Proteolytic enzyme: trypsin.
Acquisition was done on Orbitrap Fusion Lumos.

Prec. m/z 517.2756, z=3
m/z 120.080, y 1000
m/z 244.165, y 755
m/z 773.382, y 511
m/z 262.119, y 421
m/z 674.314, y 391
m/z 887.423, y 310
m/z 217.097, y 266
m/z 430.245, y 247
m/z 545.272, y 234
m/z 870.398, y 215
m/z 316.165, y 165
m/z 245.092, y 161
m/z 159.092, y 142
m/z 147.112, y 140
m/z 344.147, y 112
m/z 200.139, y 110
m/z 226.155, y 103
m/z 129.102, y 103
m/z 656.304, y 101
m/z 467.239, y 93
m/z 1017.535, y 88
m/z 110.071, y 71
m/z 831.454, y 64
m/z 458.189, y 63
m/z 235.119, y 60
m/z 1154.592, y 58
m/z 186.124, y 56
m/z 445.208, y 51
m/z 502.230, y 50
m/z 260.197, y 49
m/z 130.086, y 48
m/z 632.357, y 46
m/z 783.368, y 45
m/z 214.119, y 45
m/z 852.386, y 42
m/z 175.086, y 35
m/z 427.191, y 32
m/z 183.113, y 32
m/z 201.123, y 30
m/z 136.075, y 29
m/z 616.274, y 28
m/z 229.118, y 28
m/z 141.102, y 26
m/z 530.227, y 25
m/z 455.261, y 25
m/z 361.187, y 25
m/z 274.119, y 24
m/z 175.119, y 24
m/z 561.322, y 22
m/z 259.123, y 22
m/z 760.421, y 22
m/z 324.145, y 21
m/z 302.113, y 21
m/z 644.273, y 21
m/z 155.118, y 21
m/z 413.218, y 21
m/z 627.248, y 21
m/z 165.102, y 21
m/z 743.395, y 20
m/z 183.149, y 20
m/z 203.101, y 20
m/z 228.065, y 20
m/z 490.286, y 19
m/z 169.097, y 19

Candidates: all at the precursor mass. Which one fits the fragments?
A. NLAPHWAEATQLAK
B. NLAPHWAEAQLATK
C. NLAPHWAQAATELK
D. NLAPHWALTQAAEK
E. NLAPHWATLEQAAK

Best fit: C

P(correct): 99%
Peak assignments:
110.071 imm. H
129.102 y1-H2O
130.086 y1-NH3
147.112 y1
159.092 imm. W
200.139 a2
260.197 y2
490.286 y4
561.322 y5
632.357 y6
743.395 y7-NH3
760.421 y7
831.454 y8
1017.535 y9
1154.592 y10